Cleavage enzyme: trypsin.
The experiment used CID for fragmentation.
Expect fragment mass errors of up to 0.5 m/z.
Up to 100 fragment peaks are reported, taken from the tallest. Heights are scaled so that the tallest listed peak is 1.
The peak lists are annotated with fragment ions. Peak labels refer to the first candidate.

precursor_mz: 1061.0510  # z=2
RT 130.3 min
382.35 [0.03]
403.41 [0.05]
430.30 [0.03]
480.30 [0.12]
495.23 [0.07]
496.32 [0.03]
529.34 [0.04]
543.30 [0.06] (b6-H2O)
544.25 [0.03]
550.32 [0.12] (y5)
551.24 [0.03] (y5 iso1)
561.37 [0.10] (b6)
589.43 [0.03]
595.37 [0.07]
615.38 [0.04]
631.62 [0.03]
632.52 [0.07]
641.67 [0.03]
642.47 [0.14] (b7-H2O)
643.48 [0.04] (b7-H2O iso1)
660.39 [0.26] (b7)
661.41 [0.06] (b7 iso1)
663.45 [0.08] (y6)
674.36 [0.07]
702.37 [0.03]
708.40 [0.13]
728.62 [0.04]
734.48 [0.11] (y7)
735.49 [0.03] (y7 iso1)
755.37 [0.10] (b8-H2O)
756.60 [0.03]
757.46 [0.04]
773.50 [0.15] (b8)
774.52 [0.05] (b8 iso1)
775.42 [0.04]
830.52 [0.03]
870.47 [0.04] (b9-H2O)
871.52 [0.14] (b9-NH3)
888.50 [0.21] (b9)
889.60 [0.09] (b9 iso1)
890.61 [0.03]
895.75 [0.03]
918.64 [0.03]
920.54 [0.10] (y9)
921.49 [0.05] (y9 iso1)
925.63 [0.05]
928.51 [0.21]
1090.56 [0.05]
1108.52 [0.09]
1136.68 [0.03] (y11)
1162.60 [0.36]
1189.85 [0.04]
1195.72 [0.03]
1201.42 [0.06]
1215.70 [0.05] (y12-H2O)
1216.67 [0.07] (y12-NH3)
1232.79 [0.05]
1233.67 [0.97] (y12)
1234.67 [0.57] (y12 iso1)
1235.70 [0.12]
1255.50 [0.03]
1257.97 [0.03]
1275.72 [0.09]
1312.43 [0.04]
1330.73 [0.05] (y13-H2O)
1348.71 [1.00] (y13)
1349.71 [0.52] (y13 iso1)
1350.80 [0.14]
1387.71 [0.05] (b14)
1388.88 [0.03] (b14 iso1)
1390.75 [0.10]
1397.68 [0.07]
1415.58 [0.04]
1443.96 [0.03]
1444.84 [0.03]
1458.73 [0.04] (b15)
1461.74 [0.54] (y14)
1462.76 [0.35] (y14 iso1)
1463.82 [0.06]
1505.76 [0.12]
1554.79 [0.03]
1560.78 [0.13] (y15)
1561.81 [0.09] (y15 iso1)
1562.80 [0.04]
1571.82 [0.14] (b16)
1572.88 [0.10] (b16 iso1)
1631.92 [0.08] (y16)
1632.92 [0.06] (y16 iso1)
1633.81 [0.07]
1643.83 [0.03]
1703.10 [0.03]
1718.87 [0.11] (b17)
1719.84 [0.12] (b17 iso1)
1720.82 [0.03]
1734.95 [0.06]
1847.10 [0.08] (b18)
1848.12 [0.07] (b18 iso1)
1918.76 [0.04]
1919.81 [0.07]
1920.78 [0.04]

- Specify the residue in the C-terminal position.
  It is lysine (K).

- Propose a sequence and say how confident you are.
  1. AFLSAAVLDPTDGEALFQAGK (99%)

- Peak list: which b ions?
  b6, b7, b8, b9, b14, b15, b16, b17 and b18.

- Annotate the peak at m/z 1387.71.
  m/z 1387.71 is identified as b14, representing the first 14 residues (AFLSAAVLDPTDGE), charge 1+.

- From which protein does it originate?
  Uncharacterized protein (B9G79_17870, A0A1Z3NCW0, Bdellovibrio bacteriovorus), residues 785 to 805 (not unique: other genes encoding it, 2).

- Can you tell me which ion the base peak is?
  At m/z 1348.71: y13, corresponding to the last 13 residues (DPTDGEALFQAGK), charge 1+.